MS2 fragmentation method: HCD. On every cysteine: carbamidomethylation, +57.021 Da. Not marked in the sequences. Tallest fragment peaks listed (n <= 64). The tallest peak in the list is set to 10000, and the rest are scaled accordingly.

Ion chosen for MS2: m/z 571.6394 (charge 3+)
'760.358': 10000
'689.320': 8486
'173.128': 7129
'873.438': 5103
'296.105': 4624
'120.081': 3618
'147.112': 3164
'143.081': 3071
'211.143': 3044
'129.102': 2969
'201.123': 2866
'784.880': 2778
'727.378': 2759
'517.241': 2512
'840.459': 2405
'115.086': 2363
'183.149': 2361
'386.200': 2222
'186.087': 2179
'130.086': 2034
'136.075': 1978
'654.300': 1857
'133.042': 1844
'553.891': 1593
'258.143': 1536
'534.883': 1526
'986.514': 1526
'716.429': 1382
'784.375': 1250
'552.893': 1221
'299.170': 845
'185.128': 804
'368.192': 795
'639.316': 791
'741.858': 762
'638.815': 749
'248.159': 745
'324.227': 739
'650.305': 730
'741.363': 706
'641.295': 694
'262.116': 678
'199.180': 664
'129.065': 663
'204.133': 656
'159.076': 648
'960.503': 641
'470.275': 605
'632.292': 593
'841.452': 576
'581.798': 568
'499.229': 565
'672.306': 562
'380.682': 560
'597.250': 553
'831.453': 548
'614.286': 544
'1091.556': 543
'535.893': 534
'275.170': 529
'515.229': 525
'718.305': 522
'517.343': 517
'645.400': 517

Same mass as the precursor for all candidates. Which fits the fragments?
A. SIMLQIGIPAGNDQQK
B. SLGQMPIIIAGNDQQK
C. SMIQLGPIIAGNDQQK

Option: B; peptide: SLGQMPIIIAGNDQQK. How many b and y ions match? 7 for A, 15 for B and 10 for C.

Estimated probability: 0.99
Explained peaks: 129.065 (AG internal), 129.102 (y1-H2O), 130.086 (y1-NH3), 147.112 (y1), 173.128 (a2), 183.149 (PI-CO internal), 185.128 (IA internal), 186.087 (GQ internal), 201.123 (b2), 211.143 (PI internal), 258.143 (b3), 275.170 (y2), 299.170 (LGQ internal), 324.227 (PII internal), 368.192 (b4-H2O), 380.682 (y7^2+), 386.200 (b4), 499.229 (b5-H2O), 517.241 (b5), 614.286 (b6), 632.292 (y5), 689.320 (y6), 727.378 (b7), 760.358 (y7), 840.459 (b8), 873.438 (y8), 986.514 (y9)